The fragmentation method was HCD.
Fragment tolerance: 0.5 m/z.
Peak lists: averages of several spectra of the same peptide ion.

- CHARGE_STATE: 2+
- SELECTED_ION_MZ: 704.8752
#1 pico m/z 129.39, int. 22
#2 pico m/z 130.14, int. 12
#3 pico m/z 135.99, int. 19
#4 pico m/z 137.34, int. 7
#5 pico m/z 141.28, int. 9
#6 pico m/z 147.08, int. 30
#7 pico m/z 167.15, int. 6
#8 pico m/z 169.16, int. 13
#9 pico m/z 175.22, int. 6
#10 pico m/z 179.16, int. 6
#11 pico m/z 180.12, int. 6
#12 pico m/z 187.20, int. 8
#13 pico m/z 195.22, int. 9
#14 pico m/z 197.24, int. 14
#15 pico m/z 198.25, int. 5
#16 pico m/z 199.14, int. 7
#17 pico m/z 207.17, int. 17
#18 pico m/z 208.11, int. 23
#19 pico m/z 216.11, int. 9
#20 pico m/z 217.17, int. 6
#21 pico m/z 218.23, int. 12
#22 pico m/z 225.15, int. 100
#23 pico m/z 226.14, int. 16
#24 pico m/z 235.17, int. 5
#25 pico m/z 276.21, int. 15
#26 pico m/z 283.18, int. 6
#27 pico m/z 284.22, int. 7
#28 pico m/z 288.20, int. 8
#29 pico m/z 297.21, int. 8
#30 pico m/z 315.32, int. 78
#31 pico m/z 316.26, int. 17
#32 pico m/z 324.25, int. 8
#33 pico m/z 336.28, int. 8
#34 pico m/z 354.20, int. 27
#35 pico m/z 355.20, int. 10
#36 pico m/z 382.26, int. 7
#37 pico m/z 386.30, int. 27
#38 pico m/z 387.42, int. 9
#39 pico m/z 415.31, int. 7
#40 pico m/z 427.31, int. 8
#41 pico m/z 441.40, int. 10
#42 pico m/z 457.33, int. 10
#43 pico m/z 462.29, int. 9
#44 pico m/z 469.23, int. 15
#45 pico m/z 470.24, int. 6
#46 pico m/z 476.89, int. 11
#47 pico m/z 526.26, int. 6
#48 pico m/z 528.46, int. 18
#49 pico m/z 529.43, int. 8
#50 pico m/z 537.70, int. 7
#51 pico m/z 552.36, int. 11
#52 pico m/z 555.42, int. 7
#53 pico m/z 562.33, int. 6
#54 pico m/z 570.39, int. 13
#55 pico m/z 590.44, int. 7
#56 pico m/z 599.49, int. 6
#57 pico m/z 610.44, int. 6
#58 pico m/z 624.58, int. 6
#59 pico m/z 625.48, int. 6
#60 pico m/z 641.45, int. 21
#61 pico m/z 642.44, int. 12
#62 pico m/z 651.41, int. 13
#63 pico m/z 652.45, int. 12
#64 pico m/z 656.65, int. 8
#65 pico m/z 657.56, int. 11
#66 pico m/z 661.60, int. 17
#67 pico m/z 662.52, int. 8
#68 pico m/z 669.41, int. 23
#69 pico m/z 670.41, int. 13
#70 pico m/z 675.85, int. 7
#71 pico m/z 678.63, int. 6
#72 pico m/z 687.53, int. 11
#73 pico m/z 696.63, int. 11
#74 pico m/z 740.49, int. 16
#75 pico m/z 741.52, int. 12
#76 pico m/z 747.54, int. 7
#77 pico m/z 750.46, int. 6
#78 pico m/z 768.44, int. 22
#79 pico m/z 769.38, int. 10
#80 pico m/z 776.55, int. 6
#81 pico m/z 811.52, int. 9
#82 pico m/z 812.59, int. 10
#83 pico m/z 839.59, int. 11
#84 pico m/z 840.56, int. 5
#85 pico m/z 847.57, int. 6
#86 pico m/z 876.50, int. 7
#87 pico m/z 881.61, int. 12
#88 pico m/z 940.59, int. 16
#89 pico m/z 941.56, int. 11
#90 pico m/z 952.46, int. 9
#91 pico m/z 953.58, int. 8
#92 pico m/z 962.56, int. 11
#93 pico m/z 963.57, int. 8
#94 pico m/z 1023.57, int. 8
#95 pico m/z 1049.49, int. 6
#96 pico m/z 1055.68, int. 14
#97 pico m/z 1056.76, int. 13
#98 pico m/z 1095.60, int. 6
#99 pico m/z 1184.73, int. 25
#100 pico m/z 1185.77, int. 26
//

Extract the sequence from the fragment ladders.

Neutral precursor mass: 1407.736 Da, from m/z 704.8752 at charge 2+.

y ladder (C-terminus first), start = water + proton (19.018):
y1 147.08: +128.06 = K/Q
y2 218.23: +71.15 = A
y3 315.32: +97.09 = P
y4 386.30: +70.98 = A
y5 457.33: +71.03 = A
y7 641.45: +184.12 = a gap that may be A + L/I, or P + S (this step gives no order)
y8 740.49: +99.04 = V
y9 839.59: +99.10 = V
y10 940.59: +101.00 = T
y11 1055.68: +115.09 = D
y12 1184.73: +129.05 = E
Gap between the last y ion and the whole peptide (MH+): 224.01 = a gap that may be H + S (this step gives no order)

b series read N-terminus first; origin at a proton (1.007):
b2 225.15: +224.14 = a gap that may be H + S (this step gives no order)
b3 354.20: +129.05 = E
b4 469.23: +115.03 = D
b5 570.39: +101.16 = T
b6 669.41: +99.02 = V
b7 768.44: +99.03 = V
b8 881.61: +113.17 = L/I
b9 952.46: +70.85 = A
b10 1023.57: +71.11 = A

That gives <gap 224.14>EDTVVLAAAPA(K/Q); these steps do not settle the rest. I and L are not distinguished.

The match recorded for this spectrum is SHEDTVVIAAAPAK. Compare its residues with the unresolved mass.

SH accounts for the 224.14 gap (calc. 224.091).
The whole peptide comes to 1407.736 Da, against 1407.736 measured.

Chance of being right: 0.99
Labelled peaks: 147.08 = y1, 218.23 = y2, 315.32 = y3, 386.30 = y4, 457.33 = y5, 641.45 = y7, 740.49 = y8, 839.59 = y9, 940.59 = y10, 1055.68 = y11, 1184.73 = y12, 661.60 = y13++, 225.15 = b2, 354.20 = b3, 469.23 = b4, 570.39 = b5, 669.41 = b6, 768.44 = b7, 881.61 = b8, 952.46 = b9, 1023.57 = b10, 297.21 = y3-H2O, 207.17 = b2-H2O, 336.28 = b3-H2O, 651.41 = b6-H2O, 750.46 = b7-H2O, 197.24 = a2, 528.46 = y6 or y11++, 387.42 = y4 iso1, 470.24 = b4 iso1, 642.44 = y7 iso1, 670.41 = b6 iso1, 769.38 = b7 iso1, 840.56 = y9 iso1, 941.56 = y10 iso1